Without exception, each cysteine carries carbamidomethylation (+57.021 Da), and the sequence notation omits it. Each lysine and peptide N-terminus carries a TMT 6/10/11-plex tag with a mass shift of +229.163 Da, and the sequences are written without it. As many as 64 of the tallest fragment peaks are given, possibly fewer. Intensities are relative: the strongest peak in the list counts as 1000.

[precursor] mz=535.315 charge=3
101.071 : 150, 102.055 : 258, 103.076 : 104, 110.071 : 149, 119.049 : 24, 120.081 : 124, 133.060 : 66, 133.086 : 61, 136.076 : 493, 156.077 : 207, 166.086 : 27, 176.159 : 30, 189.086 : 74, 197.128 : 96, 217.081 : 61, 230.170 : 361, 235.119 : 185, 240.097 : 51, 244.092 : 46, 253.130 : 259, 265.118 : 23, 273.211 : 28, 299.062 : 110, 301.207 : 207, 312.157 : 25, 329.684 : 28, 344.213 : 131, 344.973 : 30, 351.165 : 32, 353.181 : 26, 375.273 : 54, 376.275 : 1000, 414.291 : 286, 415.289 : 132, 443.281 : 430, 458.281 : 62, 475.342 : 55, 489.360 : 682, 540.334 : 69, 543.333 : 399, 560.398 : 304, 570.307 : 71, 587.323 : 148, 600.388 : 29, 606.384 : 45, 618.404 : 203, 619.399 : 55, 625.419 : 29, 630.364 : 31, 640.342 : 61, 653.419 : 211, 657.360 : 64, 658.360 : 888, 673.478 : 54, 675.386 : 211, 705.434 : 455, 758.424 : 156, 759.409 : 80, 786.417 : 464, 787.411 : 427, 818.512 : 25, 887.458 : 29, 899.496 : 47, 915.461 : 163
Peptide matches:
* ALEDQLSEIK (very high, 99%)
Mods: only the fixed ones
Chemical formula: C65[13C]8H124N14[15N]2O23
Backbone bonds with an ion: 9 of 9
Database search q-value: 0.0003
Protein: Myosin-1 (MYH1, P12882)
Taxon: Homo sapiens
Order not shown by the fragments: none
Marked peaks:
101.071 : 150 (imm. Q), 102.055 : 258 (imm. E), 103.076 : 104 (unknown), 110.071 : 149 (unknown), 119.049 : 24 (unknown), 120.081 : 124 (unknown), 133.060 : 66 (unknown), 133.086 : 61 (unknown), 136.076 : 493 (unknown), 156.077 : 207 (unknown), 166.086 : 27 (unknown), 176.159 : 30 (unknown), 189.086 : 74 (internal-SE-CO), 197.128 : 96 (unknown), 217.081 : 61 (internal-SE), 230.170 : 361 (tag ion), 235.119 : 185 (unknown), 240.097 : 51 (unknown), 244.092 : 46 (internal-DQ), 253.130 : 259 (unknown), 265.118 : 23 (unknown), 273.211 : 28 (a1), 299.062 : 110 (unknown), 301.207 : 207 (b1), 312.157 : 25 (unknown), 329.684 : 28 (unknown), 344.213 : 131 (y4-H2O^2+), 344.973 : 30 (unknown), 351.165 : 32 (unknown), 353.181 : 26 (unknown), 375.273 : 54 (unknown), 376.275 : 1000 (y1), 414.291 : 286 (b2), 415.289 : 132 (unknown), 443.281 : 430 (unknown), 458.281 : 62 (unknown), 475.342 : 55 (unknown), 489.360 : 682 (y2), 540.334 : 69 (unknown), 543.333 : 399 (b3), 560.398 : 304 (unknown), 570.307 : 71 (unknown), 587.323 : 148 (unknown), 600.388 : 29 (y3-H2O), 606.384 : 45 (unknown), 618.404 : 203 (y3), 619.399 : 55 (unknown), 625.419 : 29 (unknown), 630.364 : 31 (a4), 640.342 : 61 (unknown), 653.419 : 211 (unknown), 657.360 : 64 (unknown), 658.360 : 888 (b4), 673.478 : 54 (unknown), 675.386 : 211 (unknown), 705.434 : 455 (y4), 758.424 : 156 (a5), 759.409 : 80 (unknown), 786.417 : 464 (b5), 787.411 : 427 (unknown), 818.512 : 25 (y5), 887.458 : 29 (unknown), 899.496 : 47 (b6), 915.461 : 163 (unknown)

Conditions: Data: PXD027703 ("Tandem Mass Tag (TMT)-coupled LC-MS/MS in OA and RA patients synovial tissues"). The sample material stems from Homo sapiens. The proteins had been digested by trypsin. The measurements used Q Exactive as the mass spectrometer and HCD for fragmentation.